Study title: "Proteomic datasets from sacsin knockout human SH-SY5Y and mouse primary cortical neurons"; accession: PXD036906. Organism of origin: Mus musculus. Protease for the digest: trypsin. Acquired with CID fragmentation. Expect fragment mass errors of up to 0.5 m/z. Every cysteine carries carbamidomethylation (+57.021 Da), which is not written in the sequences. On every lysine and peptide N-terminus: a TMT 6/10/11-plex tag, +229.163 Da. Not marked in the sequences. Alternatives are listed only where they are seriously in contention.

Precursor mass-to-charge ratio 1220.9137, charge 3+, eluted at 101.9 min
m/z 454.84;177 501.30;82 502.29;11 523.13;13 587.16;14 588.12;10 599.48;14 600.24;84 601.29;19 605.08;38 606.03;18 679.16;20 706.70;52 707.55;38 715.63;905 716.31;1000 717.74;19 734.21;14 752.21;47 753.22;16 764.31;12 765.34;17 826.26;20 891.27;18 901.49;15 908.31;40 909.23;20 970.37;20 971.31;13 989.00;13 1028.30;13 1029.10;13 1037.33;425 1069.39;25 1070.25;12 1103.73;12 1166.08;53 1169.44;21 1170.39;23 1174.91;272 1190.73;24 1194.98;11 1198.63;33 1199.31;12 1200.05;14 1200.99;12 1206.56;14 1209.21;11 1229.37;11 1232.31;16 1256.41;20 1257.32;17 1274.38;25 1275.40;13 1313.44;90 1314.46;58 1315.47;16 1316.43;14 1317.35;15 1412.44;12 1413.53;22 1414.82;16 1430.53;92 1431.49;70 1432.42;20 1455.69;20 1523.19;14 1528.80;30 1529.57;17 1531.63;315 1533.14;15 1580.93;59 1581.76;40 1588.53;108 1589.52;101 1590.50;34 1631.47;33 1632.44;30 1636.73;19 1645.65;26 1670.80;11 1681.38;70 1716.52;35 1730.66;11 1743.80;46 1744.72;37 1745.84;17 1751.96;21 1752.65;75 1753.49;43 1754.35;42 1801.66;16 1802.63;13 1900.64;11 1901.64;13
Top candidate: AAEVPSSVVEDCDNVVTGGDPFYDRFPWFR
Match confidence: confident
Chemical formula: C162[13C]4H239N40[15N]O51S; Intensity explained: 59%; Bonds covered: 12 of 29
Fragment assignments: y6²⁺ at 454.84 | b3 at 501.30 | b3 13C at 502.29 | b4 at 600.24 | b4 13C at 601.29 | y4 at 605.08 | y4 13C at 606.03 | y10²⁺ at 716.31 | y5 at 752.21 | y5 13C at 753.22 | y6 at 908.31 | y6 13C at 909.23 | y17²⁺ at 1037.33 | b9 at 1069.39 | b9 13C at 1070.25 | y8-NH3 at 1169.44 | y19²⁺ at 1174.91 | b10 at 1198.63 | b11 at 1313.44 | b11 13C at 1314.46 | y10-NH3 at 1413.53 | y10 at 1430.53 | y10 13C at 1431.49 | b26²⁺ at 1528.80 | y26²⁺ at 1531.63 | b13 at 1588.53 | b13 13C at 1589.52 | b29²⁺ at 1743.80 | b15 at 1801.66 | b15 13C at 1802.63